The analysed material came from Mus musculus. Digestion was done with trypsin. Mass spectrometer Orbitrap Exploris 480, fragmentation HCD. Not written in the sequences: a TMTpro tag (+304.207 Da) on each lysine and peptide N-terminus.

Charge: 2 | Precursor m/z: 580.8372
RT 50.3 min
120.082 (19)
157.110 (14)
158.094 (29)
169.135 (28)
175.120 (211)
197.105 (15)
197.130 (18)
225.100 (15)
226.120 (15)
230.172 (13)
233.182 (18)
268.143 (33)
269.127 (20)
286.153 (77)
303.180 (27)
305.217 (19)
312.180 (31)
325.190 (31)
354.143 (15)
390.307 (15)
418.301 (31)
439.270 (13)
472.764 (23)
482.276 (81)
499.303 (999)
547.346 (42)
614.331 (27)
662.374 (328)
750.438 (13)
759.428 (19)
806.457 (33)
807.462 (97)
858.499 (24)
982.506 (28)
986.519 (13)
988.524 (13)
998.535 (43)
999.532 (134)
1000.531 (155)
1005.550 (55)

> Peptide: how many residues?
Number of residues: 7.

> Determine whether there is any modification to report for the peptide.
None to report.

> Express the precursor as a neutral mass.
Result 1159.660 Da; calc: (m/z − 1.00728) × 2.

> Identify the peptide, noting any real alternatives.
LEDPVQR
Assignment confidence: secure

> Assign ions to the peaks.
m/z 157.110: y1-H2O
m/z 158.094: y1-NH3
m/z 169.135: internal-PV-CO
m/z 175.120: y1
m/z 197.130: internal-PV
m/z 286.153: y2-NH3
m/z 303.180: y2
m/z 305.217: intact tag
m/z 325.190: internal-PVQ
m/z 390.307: a1
m/z 418.301: b1
m/z 482.276: y4-NH3
m/z 499.303: y4
m/z 547.346: b2
m/z 614.331: y5
m/z 662.374: b3
m/z 759.428: b4
m/z 858.499: b5